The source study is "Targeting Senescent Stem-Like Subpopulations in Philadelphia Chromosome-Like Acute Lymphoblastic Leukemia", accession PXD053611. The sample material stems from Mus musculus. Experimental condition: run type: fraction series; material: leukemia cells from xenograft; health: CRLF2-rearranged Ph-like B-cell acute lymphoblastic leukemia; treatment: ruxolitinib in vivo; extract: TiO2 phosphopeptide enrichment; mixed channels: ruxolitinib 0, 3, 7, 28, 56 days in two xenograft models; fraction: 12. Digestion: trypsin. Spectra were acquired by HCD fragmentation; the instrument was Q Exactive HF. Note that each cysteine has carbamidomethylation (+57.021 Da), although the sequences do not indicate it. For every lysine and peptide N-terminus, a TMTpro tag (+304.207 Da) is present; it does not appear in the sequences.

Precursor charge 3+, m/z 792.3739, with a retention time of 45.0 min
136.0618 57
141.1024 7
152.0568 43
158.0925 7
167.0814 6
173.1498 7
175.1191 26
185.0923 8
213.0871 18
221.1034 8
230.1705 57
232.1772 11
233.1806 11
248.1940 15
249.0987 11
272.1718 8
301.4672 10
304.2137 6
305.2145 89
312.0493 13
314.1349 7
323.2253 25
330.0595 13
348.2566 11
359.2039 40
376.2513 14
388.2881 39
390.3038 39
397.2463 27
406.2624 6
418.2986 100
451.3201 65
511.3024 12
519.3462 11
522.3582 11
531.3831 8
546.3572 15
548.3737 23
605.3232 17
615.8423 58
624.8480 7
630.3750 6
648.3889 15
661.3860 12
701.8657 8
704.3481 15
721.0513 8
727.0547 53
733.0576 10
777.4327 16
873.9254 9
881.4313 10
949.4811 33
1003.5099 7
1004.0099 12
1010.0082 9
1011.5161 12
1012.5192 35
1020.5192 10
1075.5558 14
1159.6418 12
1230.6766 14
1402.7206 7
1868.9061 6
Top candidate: ITEEGDAS[Phospho]S[Phospho]VEGERK
Confidence in the match: very strong, 99%
Modified residues: phosphorylation on S8 and phosphorylation on S9 | Formula: C80[13C]14H159N21[15N]4O41P2 | Calculated mass: 2374.0952 Da | Matched intensity: 33% | Cleavages seen: 10 of 14 | Organism: Mus musculus | Observed mass: 2374.100 Da
Assigned peaks: 304.2137 y2++ | 305.2145 cleaved tag | 390.3038 a1+ | 397.2463 y4++ | 418.2986 b1+ | 451.3201 y1+ | 511.3024 y6++ | 519.3462 b2+ | 630.3750 b3-H2O+ | 648.3889 b3+ | 777.4327 b4+ | 949.4811 b6+ | 1020.5192 b7+